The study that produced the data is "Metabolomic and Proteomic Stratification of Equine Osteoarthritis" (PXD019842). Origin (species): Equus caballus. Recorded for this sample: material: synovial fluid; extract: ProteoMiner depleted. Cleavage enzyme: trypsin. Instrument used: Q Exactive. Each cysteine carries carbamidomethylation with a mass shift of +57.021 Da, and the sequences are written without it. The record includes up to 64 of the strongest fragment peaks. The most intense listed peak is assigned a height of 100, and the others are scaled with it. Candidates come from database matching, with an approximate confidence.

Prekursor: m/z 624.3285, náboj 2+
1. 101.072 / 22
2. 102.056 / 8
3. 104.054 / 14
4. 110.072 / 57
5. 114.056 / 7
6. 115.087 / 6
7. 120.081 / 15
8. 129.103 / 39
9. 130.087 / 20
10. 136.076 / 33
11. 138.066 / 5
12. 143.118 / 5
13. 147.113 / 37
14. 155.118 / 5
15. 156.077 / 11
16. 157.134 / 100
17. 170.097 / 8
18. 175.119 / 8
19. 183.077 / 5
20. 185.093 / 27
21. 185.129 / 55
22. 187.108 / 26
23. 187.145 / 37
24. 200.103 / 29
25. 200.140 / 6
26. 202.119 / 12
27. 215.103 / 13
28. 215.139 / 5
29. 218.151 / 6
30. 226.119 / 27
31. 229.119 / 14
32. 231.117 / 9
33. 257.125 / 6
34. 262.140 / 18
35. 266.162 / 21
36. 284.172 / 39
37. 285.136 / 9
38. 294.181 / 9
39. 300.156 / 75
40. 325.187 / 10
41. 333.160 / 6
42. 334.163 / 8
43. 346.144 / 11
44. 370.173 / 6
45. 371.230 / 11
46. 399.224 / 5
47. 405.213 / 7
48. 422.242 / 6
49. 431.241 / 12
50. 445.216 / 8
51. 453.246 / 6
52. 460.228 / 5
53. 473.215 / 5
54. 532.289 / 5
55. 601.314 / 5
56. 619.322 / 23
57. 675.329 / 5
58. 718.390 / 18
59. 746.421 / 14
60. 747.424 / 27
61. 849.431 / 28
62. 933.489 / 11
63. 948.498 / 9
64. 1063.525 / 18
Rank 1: ALDVMVSTFHK
Certainty: secure, 99%
Modified residues: none | Elemental formula: C56H90N14O16S | Theoretical neutral mass: 1246.6380 Da | Precursor mass error: +3.6 ppm | Intensity explained: 63% | Bonds covered: 9 of 10 | Species: Equus caballus | Order not shown by the fragments: A1-L2
Assigned peaks: 157.13: a2, 300.16: b3, 110.07: imm. H, 185.13: b2, 284.17: y2, 129.10: y1-H2O, 147.11: y1, 849.43: y7, 187.11: int(VS), 619.32: y5, 266.16: y2-H2O, 130.09: y1-NH3, 718.39: y6, 1063.53: y9, 120.08: imm. F, 104.05: imm. M, 229.12: int(LD), 215.10: int(DV), 431.24: y3, 346.14: int(DVM), 371.23: a4, 231.12: int(VM), 285.14: int(FH), 948.50: y8, 445.22: int(DVMV), 399.22: b4, 601.31: y5-H2O, 473.22: int(STFH), 532.29: y4